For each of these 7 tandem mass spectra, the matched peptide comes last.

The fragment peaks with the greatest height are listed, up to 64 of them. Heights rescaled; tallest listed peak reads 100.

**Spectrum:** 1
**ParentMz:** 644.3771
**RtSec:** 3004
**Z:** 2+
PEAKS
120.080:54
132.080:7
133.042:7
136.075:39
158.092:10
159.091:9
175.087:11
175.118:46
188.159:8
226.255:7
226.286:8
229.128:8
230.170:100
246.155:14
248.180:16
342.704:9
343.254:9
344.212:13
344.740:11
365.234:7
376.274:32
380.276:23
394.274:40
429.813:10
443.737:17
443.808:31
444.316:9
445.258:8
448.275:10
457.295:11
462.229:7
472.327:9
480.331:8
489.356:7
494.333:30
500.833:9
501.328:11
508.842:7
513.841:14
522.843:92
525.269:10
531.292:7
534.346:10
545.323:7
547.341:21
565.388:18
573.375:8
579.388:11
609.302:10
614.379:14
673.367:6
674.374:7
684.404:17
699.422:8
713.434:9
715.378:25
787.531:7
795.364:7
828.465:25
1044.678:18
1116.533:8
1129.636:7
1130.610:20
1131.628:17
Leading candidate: (+229.16)-NIEEILTAR
How sure: 0.99
Modified residues: a TMT 6/10/11-plex tag on the N-terminus
Assignments: y1-NH3 = 158.092 | y1 = 175.118 | y2-NH3 = 229.128 | whole tag = 230.170 | y2 = 246.155 | y6-H2O++ = 342.704 | b1 = 344.212 | b2 = 457.295 | y5 = 573.375 | y6-H2O = 684.404 | b4 = 715.378 | b5 = 828.465

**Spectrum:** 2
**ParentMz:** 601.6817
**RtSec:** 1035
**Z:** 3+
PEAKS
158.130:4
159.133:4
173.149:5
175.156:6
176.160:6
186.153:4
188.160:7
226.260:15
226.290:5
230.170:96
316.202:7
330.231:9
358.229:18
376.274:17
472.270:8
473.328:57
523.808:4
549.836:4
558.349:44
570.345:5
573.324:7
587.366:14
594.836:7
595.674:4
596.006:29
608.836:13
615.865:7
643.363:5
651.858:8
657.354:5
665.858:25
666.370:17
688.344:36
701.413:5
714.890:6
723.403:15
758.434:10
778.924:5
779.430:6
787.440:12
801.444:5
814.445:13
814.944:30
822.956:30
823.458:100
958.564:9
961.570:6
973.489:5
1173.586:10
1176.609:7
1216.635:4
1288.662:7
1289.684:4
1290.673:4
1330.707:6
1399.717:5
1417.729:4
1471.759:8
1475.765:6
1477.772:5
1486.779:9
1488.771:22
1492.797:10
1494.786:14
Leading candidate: (+229.16)-QNTDK(+229.16)GNNPK(+229.16)
How sure: 0.99
Modified residues: a TMT 6/10/11-plex tag on the N-terminus, a TMT 6/10/11-plex tag on K5 and a TMT 6/10/11-plex tag on K10
Assignments: whole tag = 230.170 | a1 = 330.231 | b1 = 358.229 | y1 = 376.274 | b2 = 472.270 | y2 = 473.328 | y6-NH3++ = 549.836 | y6++ = 558.349 | y3-NH3 = 570.345 | y3 = 587.366 | parent-H2O+++ = 595.674 | parent-NH3+++ = 596.006 | b7++ = 608.836 | y7++ = 615.865 | b8++ = 665.858 | b4 = 688.344 | y4 = 701.413 | y9-NH3++ = 714.890 | y9++ = 723.403 | y5 = 758.434 | b8 = 1330.707

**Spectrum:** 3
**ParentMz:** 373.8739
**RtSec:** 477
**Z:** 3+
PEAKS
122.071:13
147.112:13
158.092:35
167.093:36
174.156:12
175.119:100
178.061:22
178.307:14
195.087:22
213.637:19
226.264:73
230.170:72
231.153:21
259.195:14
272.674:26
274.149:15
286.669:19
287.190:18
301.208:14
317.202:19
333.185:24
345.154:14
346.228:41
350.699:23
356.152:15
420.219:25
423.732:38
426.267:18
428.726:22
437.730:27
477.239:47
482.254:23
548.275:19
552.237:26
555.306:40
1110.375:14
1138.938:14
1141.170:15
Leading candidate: (+229.16)-RGEAGSSAR
How sure: 0.99
Modified residues: a TMT 6/10/11-plex tag on the N-terminus
Assignments: y1-NH3 = 158.092 | y1 = 175.119 | b2-NH3++ = 213.637 | whole tag = 230.170 | b3++ = 286.669 | y3 = 333.185 | b5++ = 350.699 | y4 = 420.219 | b2-NH3 = 426.267 | b7-H2O++ = 428.726 | b7++ = 437.730 | y5 = 477.239 | y6 = 548.275 | b3-NH3 = 555.306

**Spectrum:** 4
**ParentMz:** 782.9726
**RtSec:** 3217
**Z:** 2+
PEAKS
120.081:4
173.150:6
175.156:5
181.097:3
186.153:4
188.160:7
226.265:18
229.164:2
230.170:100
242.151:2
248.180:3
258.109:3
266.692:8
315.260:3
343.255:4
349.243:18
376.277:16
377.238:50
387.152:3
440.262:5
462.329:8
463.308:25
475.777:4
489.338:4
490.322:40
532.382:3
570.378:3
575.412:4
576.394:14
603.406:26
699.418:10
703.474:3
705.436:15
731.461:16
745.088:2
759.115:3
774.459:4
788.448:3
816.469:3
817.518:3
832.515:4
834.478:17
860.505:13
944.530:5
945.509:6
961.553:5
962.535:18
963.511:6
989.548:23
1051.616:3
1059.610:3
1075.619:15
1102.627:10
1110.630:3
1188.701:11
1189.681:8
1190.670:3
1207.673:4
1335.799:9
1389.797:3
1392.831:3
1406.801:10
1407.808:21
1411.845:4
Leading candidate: (+229.16)-FLLQEEISK(+229.16)
How sure: 0.99
Modified residues: a TMT 6/10/11-plex tag on the N-terminus and a TMT 6/10/11-plex tag on K9
Assignments: imm(F) = 120.081 | whole tag = 230.170 | int(LQ) = 242.151 | int(QE) = 258.109 | a1 = 349.243 | y1 = 376.277 | b1 = 377.238 | int(QEE) = 387.152 | a2 = 462.329 | y2 = 463.308 | b2 = 490.322 | a3 = 575.412 | y3 = 576.394 | b3 = 603.406 | a4 = 703.474 | y4 = 705.436 | b4 = 731.461 | parent-NH3++ = 774.459 | y5-H2O = 816.469 | a5 = 832.515 | y5 = 834.478 | b5 = 860.505 | y6-H2O = 944.530 | y6-NH3 = 945.509 | a6 = 961.553 | y6 = 962.535 | b6 = 989.548 | y7 = 1075.619 | b7 = 1102.627 | y8 = 1188.701 | b8 = 1189.681

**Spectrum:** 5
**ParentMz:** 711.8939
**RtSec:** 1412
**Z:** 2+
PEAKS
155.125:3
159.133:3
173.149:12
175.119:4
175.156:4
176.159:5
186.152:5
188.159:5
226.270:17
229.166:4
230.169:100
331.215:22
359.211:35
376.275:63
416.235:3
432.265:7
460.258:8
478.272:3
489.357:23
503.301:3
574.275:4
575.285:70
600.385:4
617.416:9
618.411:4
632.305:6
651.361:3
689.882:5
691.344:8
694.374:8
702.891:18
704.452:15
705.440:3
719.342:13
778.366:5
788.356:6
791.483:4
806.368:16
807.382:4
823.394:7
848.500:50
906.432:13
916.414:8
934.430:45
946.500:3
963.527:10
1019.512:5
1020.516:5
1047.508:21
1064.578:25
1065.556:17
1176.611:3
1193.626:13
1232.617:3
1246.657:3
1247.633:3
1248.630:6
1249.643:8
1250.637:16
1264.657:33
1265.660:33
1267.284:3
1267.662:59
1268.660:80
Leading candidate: (+229.16)-ETDGSSQIK(+229.16)
How sure: 0.99
Modified residues: a TMT 6/10/11-plex tag on the N-terminus and a TMT 6/10/11-plex tag on K9
Assignments: whole tag = 230.169 | a1 = 331.215 | b1 = 359.211 | y1 = 376.275 | y6-NH3++ = 416.235 | a2 = 432.265 | b2 = 460.258 | y2 = 489.357 | b3 = 575.285 | y3-NH3 = 600.385 | y3 = 617.416 | b4 = 632.305 | a5 = 691.344 | parent-H2O++ = 702.891 | y4 = 704.452 | b5 = 719.342 | b6-H2O = 788.356 | y5 = 791.483 | b6 = 806.368 | y6 = 848.500 | a7 = 906.432 | b7-H2O = 916.414 | b7 = 934.430 | y7-NH3 = 946.500 | y7 = 963.527 | a8 = 1019.512 | a8 13C = 1020.516 | b8 = 1047.508 | y8 = 1064.578

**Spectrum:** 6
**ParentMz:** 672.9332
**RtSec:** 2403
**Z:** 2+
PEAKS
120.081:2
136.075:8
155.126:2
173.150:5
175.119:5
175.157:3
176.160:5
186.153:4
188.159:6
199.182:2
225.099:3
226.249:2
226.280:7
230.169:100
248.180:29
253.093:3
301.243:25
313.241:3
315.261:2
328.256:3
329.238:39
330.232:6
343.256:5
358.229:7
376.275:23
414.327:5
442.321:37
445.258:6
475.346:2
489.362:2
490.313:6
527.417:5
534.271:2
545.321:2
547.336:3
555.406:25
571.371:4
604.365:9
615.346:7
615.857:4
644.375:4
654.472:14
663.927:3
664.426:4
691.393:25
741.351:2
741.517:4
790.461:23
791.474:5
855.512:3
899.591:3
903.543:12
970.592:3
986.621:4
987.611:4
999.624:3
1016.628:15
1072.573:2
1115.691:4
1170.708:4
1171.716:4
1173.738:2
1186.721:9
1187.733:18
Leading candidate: (+229.16)-VLIVSNNK(+229.16)
How sure: 0.99
Modified residues: a TMT 6/10/11-plex tag on the N-terminus and a TMT 6/10/11-plex tag on K8
Assignments: whole tag = 230.169 | a1 = 301.243 | b1 = 329.238 | y1 = 376.275 | a2 = 414.327 | b2 = 442.321 | y2 = 490.313 | a3 = 527.417 | b3 = 555.406 | y3 = 604.365 | b4 = 654.472 | parent-H2O++ = 663.927 | parent-NH3++ = 664.426 | y4 = 691.393 | y5 = 790.461 | y6 = 903.543 | y7 = 1016.628

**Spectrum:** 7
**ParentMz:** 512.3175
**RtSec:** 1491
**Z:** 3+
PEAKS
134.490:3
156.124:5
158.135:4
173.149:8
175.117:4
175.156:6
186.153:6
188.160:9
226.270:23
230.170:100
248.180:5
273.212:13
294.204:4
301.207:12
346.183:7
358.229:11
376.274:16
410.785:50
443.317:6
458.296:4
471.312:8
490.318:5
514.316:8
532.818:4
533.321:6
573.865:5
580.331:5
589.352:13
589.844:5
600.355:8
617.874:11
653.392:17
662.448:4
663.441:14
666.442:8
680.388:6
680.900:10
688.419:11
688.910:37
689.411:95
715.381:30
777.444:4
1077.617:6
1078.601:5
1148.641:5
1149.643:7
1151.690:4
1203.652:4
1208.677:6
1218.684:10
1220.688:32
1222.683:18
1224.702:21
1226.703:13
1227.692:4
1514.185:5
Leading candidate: (+229.16)-AGIEDSK(+229.16)K(+229.16)
How sure: 0.98
Modified residues: a TMT 6/10/11-plex tag on the N-terminus, a TMT 6/10/11-plex tag on K7 and a TMT 6/10/11-plex tag on K8
Assignments: whole tag = 230.170 | a1 = 273.212 | b1 = 301.207 | b2 = 358.229 | y1 = 376.274 | y3++ = 410.785 | a3 = 443.317 | b3 = 471.312 | y5++ = 532.818 | b7++ = 580.331 | b4 = 600.355 | y7++ = 617.874 | b5 = 715.381

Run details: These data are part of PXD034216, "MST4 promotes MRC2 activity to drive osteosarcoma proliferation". Source species: Homo sapiens. Sample conditions: strain: SaOS-2; material: osteosarcoma cells; tmt mix: MST4 overexpression and empty vector control, three replicates each. Proteolytic enzyme: trypsin. The fragmentation method was HCD, and the measurements were made on Orbitrap Fusion.